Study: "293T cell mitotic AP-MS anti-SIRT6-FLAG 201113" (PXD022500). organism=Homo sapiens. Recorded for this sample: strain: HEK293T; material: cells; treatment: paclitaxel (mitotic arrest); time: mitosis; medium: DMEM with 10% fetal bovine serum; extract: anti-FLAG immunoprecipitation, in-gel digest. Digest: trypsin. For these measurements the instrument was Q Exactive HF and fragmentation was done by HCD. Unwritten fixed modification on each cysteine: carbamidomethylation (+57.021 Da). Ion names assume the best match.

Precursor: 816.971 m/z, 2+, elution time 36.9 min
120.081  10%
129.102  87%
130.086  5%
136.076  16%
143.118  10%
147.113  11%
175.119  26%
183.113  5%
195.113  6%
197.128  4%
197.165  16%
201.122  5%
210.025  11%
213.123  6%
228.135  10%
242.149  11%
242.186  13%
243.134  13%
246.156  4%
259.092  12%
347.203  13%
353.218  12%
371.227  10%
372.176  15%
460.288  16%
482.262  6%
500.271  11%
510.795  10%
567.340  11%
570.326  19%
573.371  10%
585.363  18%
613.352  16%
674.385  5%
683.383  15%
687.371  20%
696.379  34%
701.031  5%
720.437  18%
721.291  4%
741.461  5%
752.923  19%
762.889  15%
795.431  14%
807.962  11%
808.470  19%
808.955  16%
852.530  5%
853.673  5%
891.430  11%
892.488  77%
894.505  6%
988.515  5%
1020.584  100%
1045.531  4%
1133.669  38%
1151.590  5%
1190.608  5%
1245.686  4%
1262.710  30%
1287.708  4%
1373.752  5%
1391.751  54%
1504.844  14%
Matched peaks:
136.08,Imm-Y
175.12,y1
183.11,int IS-H2O
201.12,int IS
228.14,int AGV
242.19,b2
243.13,int LE
259.09,int EE
353.22,b3-H2O
371.23,b3
372.18,int LEE
482.26,b4-H2O
500.27,b4
510.80,y10²⁺
567.34,y11²⁺
585.36,a5
613.35,b5
687.37,y13-H2O²⁺
696.38,y13²⁺
752.92,y14²⁺
807.96,parent-H2O²⁺
808.47,parent-H2O²⁺ M+1
1020.58,y10
1133.67,y11
1245.69,y12-NH3
1262.71,y12
1373.75,y13-H2O
1391.75,y13
1504.84,y14
Proposed sequence: KLEELAYAGVISALR
Conf.: about even, 40%
Alternative assignments: KLELEAYAGVISALR (less likely, 35%)
These differ by one swap of neighbours.
Precursor neutral mass: 1631.927 Da